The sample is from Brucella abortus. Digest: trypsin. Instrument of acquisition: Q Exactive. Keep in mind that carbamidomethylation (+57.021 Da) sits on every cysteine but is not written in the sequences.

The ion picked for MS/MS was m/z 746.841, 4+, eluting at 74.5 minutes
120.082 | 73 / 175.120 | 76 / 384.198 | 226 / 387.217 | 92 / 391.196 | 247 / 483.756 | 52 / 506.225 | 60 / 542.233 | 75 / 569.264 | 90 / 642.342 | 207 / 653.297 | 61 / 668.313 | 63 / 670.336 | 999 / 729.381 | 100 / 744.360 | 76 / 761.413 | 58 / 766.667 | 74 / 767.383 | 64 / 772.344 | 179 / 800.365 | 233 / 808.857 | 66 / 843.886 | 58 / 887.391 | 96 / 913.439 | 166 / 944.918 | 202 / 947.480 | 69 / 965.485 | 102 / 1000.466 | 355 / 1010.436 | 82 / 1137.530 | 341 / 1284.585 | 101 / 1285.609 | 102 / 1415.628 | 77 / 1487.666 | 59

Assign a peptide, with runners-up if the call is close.
VMRPGEPPTMDSAEAMFHSLFFDSER
Reliability: 99%
Other contenders: n/a

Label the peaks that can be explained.
175.12	y1
391.20	y3
506.23	y4
653.30	y5
800.37	y6
913.44	y7
1000.47	y8
1137.53	y9
569.26	y9 2+
1284.59	y10
1415.63	y11
843.89	y14 2+
887.39	y15 2+
944.92	y16 2+
1010.44	y17 2+
772.34	y20 3+
387.22	b3
670.34	b6
767.38	b7
384.20	b7 2+
965.49	b9
947.48	b9-H2O
642.34	a6
542.23	int(PPTMD)
120.08	immonium F

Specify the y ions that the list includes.
y1, y3, y4, y5, y6, y7, y8, y9, y10, y11, y14, y15, y16, y17 and y20.

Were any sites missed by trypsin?
None.

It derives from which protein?
DNA-directed RNA polymerase subunit beta (rpoB, Q57CP8), residues 379 to 404.

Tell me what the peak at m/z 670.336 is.
m/z: 670.336 | Ion: b6 | Description: the first 6 residues (VMRPGE), charge 1+